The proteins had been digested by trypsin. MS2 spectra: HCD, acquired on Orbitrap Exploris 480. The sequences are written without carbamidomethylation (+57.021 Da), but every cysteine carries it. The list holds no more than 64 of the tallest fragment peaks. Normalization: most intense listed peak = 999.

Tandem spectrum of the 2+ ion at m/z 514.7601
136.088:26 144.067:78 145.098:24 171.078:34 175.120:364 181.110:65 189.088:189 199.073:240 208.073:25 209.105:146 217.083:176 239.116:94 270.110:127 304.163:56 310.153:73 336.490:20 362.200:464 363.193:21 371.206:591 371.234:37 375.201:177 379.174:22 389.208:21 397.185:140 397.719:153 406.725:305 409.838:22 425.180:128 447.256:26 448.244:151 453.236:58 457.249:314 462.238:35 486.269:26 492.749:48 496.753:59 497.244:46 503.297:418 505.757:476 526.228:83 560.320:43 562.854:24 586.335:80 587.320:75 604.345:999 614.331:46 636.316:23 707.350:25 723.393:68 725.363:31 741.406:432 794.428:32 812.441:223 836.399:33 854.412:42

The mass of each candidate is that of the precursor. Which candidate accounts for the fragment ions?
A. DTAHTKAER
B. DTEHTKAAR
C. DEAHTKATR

Option A, DTAHTKAER. How many b and y ions match? 15 for A, 6 for B and 3 for C.

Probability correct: 99%
Interpreted peaks: 604.345 = y5, 371.206 = y6²⁺, 505.757 = parent-H2O²⁺, 362.200 = y6-H2O²⁺, 741.406 = y6, 503.297 = y4, 175.120 = y1, 457.249 = y8²⁺, 406.725 = y7²⁺, 199.073 = b2-H2O, 812.441 = y7, 189.088 = a2, 375.201 = y3, 217.083 = b2, 397.719 = y7-H2O²⁺, 448.244 = y8-H2O²⁺, 209.105 = internal AH, 397.185 = a4, 425.180 = b4, 270.110 = b3-H2O, 239.116 = internal HT, 526.228 = b5, 586.335 = y5-H2O, 587.320 = y5-NH3, 310.153 = internal TAH, 723.393 = y6-H2O, 181.110 = internal AH-CO, 304.163 = y2, 854.412 = b8, 836.399 = b8-H2O, 794.428 = y7-H2O, 725.363 = b7, 486.269 = y4-NH3, 707.350 = b7-H2O, 636.316 = b6-H2O